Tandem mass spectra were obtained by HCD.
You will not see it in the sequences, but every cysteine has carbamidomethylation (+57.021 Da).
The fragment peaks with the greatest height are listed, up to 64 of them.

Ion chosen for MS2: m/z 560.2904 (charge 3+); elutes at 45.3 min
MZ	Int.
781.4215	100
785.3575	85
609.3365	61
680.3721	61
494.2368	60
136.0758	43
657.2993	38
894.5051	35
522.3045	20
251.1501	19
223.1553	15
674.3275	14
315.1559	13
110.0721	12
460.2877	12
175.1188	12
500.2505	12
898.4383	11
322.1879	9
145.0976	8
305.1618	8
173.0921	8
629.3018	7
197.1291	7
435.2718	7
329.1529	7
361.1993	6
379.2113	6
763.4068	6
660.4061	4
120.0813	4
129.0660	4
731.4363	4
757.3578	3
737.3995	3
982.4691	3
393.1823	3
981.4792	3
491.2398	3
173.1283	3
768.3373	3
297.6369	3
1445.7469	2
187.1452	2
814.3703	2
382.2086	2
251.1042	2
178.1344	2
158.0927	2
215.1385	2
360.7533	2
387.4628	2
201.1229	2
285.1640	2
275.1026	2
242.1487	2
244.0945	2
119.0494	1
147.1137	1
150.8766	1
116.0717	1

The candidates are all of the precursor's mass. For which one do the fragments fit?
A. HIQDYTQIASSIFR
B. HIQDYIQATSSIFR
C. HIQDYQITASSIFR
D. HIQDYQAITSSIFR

C fits best.

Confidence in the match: 99%
Identified fragments: imm(H) (110.0721) | imm(F) (120.0813) | imm(Y) (136.0758) | internal TA-CO (145.0976) | y1-NH3 (158.0927) | internal TA (173.0921) | internal SI-CO (173.1283) | y1 (175.1188) | internal IT-CO (187.1452) | internal IT-H2O (197.1291) | internal SI (201.1229) | internal IT (215.1385) | a2 (223.1553) | internal IQ (242.1487) | internal QD (244.0945) | b2 (251.1501) | y2-NH3 (305.1618) | y2 (322.1879) | b5²⁺ (329.1529) | b3-H2O (361.1993) | b3 (379.2113) | y7-H2O²⁺ (382.2086) | b6²⁺ (393.1823) | y3 (435.2718) | b8-H2O²⁺ (491.2398) | b4 (494.2368) | b8²⁺ (500.2505) | y4 (522.3045) | y5 (609.3365) | a5 (629.3018) | b5 (657.2993) | y6 (680.3721) | y7-H2O (763.4068) | b6-NH3 (768.3373) | y7 (781.4215) | b6 (785.3575) | y8 (894.5051) | b7 (898.4383) | b8-H2O (981.4792) | b8-NH3 (982.4691)